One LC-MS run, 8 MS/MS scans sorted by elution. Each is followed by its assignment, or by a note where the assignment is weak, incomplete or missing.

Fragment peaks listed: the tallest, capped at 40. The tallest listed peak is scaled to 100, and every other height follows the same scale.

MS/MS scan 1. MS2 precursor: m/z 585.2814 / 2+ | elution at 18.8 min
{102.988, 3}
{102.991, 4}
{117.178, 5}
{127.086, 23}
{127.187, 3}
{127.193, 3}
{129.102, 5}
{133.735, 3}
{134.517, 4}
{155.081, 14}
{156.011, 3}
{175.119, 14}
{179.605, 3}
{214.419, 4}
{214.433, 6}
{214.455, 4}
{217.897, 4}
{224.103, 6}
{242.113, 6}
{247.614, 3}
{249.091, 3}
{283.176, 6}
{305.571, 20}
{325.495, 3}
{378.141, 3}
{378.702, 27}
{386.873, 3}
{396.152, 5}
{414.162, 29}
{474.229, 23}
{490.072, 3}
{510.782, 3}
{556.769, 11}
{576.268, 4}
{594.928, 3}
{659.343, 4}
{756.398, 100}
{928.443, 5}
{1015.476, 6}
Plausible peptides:
  GPSGDPGKP(ox)GER	0.70
  anything else	0.30
Assignments: {"y1": 175.12, "y4": 474.23, "y6": 659.34, "y7": 756.40, "y7++": 378.70, "y9": 928.44, "y10": 1015.48, "y11++": 556.77, "b2": 155.08, "b3": 242.11, "b5": 414.16, "b3-H2O": 224.10, "b5-H2O": 396.15, "a2": 127.09, "parent-H2O++": 576.27, "internal PGK": 283.18}

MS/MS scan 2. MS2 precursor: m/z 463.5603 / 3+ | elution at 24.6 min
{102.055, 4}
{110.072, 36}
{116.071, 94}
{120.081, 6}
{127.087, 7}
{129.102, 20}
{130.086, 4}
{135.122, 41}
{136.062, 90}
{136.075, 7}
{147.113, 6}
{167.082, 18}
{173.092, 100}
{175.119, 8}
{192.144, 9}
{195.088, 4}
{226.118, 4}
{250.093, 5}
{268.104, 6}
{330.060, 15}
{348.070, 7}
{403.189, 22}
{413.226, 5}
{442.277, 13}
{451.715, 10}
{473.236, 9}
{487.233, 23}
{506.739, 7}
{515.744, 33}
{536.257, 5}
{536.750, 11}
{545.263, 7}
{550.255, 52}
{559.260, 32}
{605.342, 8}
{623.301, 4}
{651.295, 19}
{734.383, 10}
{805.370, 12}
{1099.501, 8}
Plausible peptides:
  HGNRGEPGPAGSVGP	0.99
Assignments: {"y1": 116.07, "y2": 173.09, "b2": 195.09, "b6": 651.30, "b8": 805.37, "b8++": 403.19, "b9++": 451.72, "b10++": 487.23, "b11++": 515.74, "b12++": 559.26, "b11-H2O++": 506.74, "b12-H2O": 1099.50, "b12-H2O++": 550.26, "a6": 623.30, "internal GPA": 226.12, "imm(E)": 102.06, "imm(H)": 110.07}

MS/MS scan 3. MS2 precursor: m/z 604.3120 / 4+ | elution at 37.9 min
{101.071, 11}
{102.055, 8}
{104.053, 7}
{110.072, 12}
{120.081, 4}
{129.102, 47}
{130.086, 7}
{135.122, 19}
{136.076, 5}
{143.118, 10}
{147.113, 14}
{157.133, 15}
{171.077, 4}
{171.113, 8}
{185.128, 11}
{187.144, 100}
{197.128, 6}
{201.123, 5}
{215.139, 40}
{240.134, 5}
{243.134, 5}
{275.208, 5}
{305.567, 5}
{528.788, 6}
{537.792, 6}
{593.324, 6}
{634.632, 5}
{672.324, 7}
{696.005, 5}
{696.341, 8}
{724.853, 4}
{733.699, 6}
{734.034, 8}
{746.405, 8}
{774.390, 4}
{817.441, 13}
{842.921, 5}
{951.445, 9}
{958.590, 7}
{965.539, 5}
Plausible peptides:
  TLLALGC(cam)HVGMADEKAEDNLKK as its M+1 isotope	0.99
Assignments: {"y1": 147.11, "y2": 275.21, "y6": 746.41, "y7": 817.44, "y9++": 537.79, "y12++": 696.34, "y13++": 724.85, "y14++": 774.39, "y15++": 842.92, "y17++": 951.45, "y17+++": 634.63, "y18+++": 672.32, "y19+++": 696.01, "y20+++": 733.70, "b2": 215.14, "y1-H2O": 129.10, "y1-NH3": 130.09, "y9-H2O++": 528.79, "b2-H2O": 197.13, "a2": 187.14, "internal LG-CO": 143.12, "internal LA-CO": 157.13, "internal LG": 171.11, "internal LA": 185.13, "imm(E)": 102.06, "imm(M)": 104.05, "imm(H)": 110.07, "y20+++ iso1": 734.03}

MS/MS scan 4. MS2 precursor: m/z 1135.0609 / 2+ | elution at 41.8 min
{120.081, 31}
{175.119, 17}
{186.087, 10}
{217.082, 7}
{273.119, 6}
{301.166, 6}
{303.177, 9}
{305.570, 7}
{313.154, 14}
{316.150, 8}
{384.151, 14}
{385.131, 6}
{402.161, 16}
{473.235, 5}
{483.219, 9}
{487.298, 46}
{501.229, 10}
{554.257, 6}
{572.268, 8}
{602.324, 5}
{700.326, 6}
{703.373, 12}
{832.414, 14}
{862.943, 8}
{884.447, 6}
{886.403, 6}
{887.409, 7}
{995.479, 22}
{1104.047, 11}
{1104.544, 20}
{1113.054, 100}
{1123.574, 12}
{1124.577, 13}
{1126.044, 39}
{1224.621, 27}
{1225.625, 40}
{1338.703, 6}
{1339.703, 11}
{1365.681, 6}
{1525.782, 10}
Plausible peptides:
  ANSEVAQWRTKYETDAIQR as its M+3 isotope	0.80
  ANSEVAQ(deam)WRTKYETDAIQR as its M+2 isotope	0.10
A deamidated peptide is hard to tell from a heavier isotope of the unmodified one.
Assignments for the leading candidate: {"y1": 175.12, "y2": 303.18, "y4": 487.30, "y5": 602.32, "y6": 703.37, "y7": 832.41, "y8": 995.48, "y9": 1123.57, "y10": 1224.62, "b2": 186.09, "b3": 273.12, "b4": 402.16, "b5": 501.23, "b6": 572.27, "b7": 700.33, "b8": 886.40, "b4-H2O": 384.15, "b4-NH3": 385.13, "b5-H2O": 483.22, "b6-H2O": 554.26, "a5": 473.24, "internal SE": 217.08, "internal SEV": 316.15, "b8 iso1": 887.41, "y9 iso1": 1124.58, "y10 iso1": 1225.63}

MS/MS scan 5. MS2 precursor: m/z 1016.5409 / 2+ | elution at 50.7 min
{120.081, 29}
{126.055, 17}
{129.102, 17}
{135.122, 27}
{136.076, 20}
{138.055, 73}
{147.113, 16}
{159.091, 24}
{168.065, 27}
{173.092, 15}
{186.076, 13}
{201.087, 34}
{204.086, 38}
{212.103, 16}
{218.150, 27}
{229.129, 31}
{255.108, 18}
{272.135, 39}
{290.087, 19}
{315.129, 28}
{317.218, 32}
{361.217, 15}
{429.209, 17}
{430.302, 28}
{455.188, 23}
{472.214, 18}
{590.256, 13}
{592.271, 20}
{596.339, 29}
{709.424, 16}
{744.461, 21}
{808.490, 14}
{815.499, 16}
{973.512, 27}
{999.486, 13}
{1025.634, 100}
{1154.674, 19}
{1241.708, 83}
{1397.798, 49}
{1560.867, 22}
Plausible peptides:
  AEN(deam)RYGVSEPLASNIIVAK	0.90
Assignments: {"y1": 147.11, "y2": 218.15, "y3": 317.22, "y4": 430.30, "y7": 744.46, "y8": 815.50, "y10": 1025.63, "y11": 1154.67, "y12": 1241.71, "y14": 1397.80, "y15": 1560.87, "b2": 201.09, "b4": 472.21, "y1-H2O": 129.10, "b4-NH3": 455.19, "a2": 173.09, "internal N(deam)R": 272.14, "internal PLASNI": 596.34, "imm(Y)": 136.08}

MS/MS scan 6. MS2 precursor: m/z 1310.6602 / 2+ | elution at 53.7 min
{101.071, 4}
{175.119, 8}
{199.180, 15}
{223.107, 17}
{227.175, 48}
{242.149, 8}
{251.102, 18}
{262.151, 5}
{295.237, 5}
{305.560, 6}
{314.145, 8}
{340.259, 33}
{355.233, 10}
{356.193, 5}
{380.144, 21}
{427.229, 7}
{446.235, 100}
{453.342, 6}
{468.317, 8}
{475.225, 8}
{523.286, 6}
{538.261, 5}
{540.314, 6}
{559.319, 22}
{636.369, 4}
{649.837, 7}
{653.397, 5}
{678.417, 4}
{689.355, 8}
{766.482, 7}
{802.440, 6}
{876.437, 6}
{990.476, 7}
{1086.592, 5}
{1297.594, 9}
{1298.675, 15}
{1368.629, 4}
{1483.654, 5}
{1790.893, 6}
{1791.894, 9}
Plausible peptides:
  ILIIQNAQLEDAGSYN(deam)C(cam)RLPSSR as its M+1 isotope	0.90
Assignments: {"y1": 175.12, "y2": 262.15, "y4": 446.24, "y5": 559.32, "y8": 990.48, "y11": 1297.59, "y12": 1368.63, "y13": 1483.65, "b2": 227.18, "b3": 340.26, "b4": 453.34, "b7": 766.48, "b6-NH3": 678.42, "a2": 199.18, "internal SY-CO": 223.11, "internal IQ": 242.15, "internal SY": 251.10, "internal QNA": 314.15, "internal IIQ": 355.23, "internal IQN": 356.19, "internal IQNA": 427.23, "internal LIIQ": 468.32, "imm(Q)": 101.07}

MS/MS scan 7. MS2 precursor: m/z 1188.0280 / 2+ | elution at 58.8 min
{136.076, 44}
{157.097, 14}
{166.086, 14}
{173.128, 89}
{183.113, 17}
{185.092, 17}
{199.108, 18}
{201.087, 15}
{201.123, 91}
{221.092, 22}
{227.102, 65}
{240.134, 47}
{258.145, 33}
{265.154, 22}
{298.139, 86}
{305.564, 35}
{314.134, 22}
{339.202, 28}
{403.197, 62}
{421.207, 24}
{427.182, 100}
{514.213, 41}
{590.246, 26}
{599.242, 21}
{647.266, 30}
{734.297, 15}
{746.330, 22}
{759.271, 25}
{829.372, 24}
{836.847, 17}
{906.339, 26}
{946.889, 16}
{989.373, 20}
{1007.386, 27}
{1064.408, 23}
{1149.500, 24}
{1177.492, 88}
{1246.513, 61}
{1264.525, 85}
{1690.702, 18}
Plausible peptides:
  GSETSHC(cam)FTGLSPEAEYGVTVF	0.90
Assignments: {"y1": 166.09, "y2": 265.15, "b6": 599.24, "b7": 759.27, "b8": 906.34, "b9": 1007.39, "b10": 1064.41, "b11": 1177.49, "b12": 1264.53, "b16": 1690.70, "b9-H2O": 989.37, "b12-H2O": 1246.51, "b16-H2O++": 836.85, "b18-H2O++": 946.89, "a11": 1149.50, "internal GLS-H2O": 240.13, "internal GLS": 258.15, "internal PEA": 298.14, "internal SPE": 314.13, "internal YGVT": 421.21, "internal PEAE": 427.18, "internal PEAEY": 590.25, "internal PEAEYG": 647.27, "imm(Y)": 136.08}

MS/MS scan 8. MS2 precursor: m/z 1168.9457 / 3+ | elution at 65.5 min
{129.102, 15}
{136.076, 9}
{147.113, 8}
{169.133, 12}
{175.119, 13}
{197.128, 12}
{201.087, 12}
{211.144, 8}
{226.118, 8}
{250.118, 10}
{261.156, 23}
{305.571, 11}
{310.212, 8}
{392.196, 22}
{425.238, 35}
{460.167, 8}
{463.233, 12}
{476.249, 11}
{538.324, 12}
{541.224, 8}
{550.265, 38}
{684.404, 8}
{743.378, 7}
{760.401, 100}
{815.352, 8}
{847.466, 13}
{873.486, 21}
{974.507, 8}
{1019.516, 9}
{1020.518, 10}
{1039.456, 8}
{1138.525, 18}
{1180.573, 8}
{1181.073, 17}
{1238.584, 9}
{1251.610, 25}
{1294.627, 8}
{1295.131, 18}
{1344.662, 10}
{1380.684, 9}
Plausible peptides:
  NYPEGHQAAAVLPVLDLAQRQNGWLPISAMNK as its M+3 isotope	0.85
  anything else	0.15
Assignments: {"y1": 147.11, "y2": 261.16, "y3": 392.20, "y4": 463.23, "y5": 550.27, "y7": 760.40, "y8": 873.49, "b10": 1039.46, "b11": 1138.53, "b12": 1251.61, "y1-H2O": 129.10, "y7-NH3": 743.38, "a2": 250.12, "internal PV-CO": 169.13, "internal PV": 197.13, "internal LP": 211.14, "internal VLP": 310.21, "internal PVLD": 425.24, "internal PVLDL": 538.32, "imm(Y)": 136.08}

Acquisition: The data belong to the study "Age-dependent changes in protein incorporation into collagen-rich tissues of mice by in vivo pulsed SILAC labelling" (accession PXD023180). Derived from Mus musculus. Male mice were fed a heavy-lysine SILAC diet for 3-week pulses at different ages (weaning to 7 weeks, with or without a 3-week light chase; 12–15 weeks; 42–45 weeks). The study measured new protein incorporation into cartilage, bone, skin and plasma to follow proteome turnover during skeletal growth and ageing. Conditions of this sample: treatment: pulsed SILAC heavy lysine diet. Digest: trypsin. Fragmentation mode: HCD.